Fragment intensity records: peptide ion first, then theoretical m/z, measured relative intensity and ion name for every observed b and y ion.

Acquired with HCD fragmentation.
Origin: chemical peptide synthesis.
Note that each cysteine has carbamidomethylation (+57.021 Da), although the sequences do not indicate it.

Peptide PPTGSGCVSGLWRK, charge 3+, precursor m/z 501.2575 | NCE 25
330.203 [8] = y5^2
373.719 [33] = y6^2
489.293 [25] = y3
602.377 [8] = y4
603.806 [17] = y11^2
654.330 [33] = y12^2
657.266 [58] = b7
659.399 [50] = y5
702.856 [100] = y13^2
746.431 [67] = y6
756.334 [25] = b8

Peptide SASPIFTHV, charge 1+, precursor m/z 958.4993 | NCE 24
255.145 [79] = y2
356.193 [65] = y3
503.261 [52] = y4
603.314 [19] = b6
704.361 [44] = b7
713.398 [80] = y6
800.430 [29] = y7
841.420 [100] = b8

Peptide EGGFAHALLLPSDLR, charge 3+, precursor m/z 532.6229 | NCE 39
175.119 [15] = y1
288.203 [100] = y2
294.161 [21] = y5^2
403.230 [5] = y3
490.262 [21] = y4
587.315 [77] = y5
599.257 [4] = b6
670.294 [10] = b7
700.399 [6] = y6
783.378 [10] = b8
813.483 [3] = y7
896.462 [5] = b9
926.567 [2] = y8
997.604 [2] = y9

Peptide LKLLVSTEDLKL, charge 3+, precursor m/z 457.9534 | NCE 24
132.102 [33] = y1
234.681 [2] = b4^2
242.186 [51] = b2
244.658 [3] = y4^2
260.197 [51] = y2
284.215 [20] = b5^2
309.179 [7] = y5^2
327.731 [15] = b6^2
355.270 [21] = b3
359.703 [60] = y6^2
373.281 [54] = y3
378.255 [4] = b7^2
403.219 [38] = y7^2
442.776 [3] = b8^2
452.753 [8] = y8^2
468.354 [57] = b4
488.308 [96] = y4
500.290 [4] = b9^2
556.832 [1] = b10^2
567.423 [59] = b5
617.350 [100] = y5
620.879 [5] = b11^2
629.884 [13] = y11^2
654.455 [20] = b6
718.398 [49] = y6
755.503 [8] = b7
805.430 [56] = y7
904.499 [6] = y8
999.572 [4] = b9
1112.656 [4] = b10

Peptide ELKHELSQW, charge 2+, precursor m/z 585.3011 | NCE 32
205.097 [100] = y1
243.134 [10] = b2
319.169 [3] = b5^2
333.156 [16] = y2
371.229 [3] = b3
375.711 [6] = b6^2
400.190 [14] = y6^2
419.227 [17] = b7^2
420.188 [8] = y3
464.238 [4] = y7^2
483.256 [16] = b8^2
508.288 [17] = b4
520.780 [5] = y8^2
533.272 [3] = y4
637.330 [25] = b5
750.414 [27] = b6
799.373 [8] = y6
837.446 [18] = b7
927.468 [10] = y7
965.505 [19] = b8

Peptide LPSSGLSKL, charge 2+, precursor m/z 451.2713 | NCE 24
132.102 [3] = y1
211.144 [9] = b2
260.197 [2] = y2
298.176 [2] = b3
346.203 [1] = y7^2
347.229 [2] = y3
385.724 [6] = b8^2
394.729 [100] = y8^2
517.334 [3] = y5
555.314 [2] = b6
604.366 [5] = y6
642.346 [3] = b7
691.398 [23] = y7
770.441 [4] = b8
788.451 [20] = y8

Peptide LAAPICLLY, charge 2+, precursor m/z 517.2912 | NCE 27
182.081 [100] = y1
185.128 [18] = b2
256.166 [10] = b3
295.165 [24] = y2
466.302 [9] = b5
626.333 [50] = b6
739.417 [85] = b7
778.417 [9] = y6
852.501 [18] = b8

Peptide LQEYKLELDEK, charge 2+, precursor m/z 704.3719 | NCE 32
147.113 [44] = y1
242.150 [100] = b2
276.155 [80] = y2
371.193 [46] = b3
391.182 [23] = y3
437.748 [3] = y7^2
504.266 [30] = y4
519.279 [5] = y8^2
566.798 [2] = b9^2
583.801 [9] = y9^2
631.319 [2] = b10^2
633.309 [33] = y5
647.830 [25] = y10^2
662.351 [7] = b5
746.393 [49] = y6
775.435 [14] = b6
874.488 [38] = y7
904.477 [14] = b7
1017.562 [5] = b8
1037.551 [41] = y8
1132.589 [17] = b9
1166.594 [67] = y9
1261.631 [4] = b10
1294.652 [2] = y10

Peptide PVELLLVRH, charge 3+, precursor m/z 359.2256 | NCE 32
156.077 [35] = y1
197.128 [53] = b2
206.127 [2] = y3^2
262.669 [5] = y4^2
312.178 [26] = y2
319.211 [3] = y5^2
326.171 [100] = b3
375.753 [1] = y6^2
411.246 [82] = y3
439.255 [38] = b4
524.330 [77] = y4
552.339 [3] = b5
637.414 [33] = y5
750.498 [17] = y6
879.541 [8] = y7

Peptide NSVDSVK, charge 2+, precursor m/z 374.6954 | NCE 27
147.113 [52] = y1
202.082 [17] = b2
246.181 [12] = y2
274.158 [2] = y5^2
301.151 [3] = b3
333.213 [31] = y3
448.240 [100] = y4
547.309 [49] = y5
634.341 [54] = y6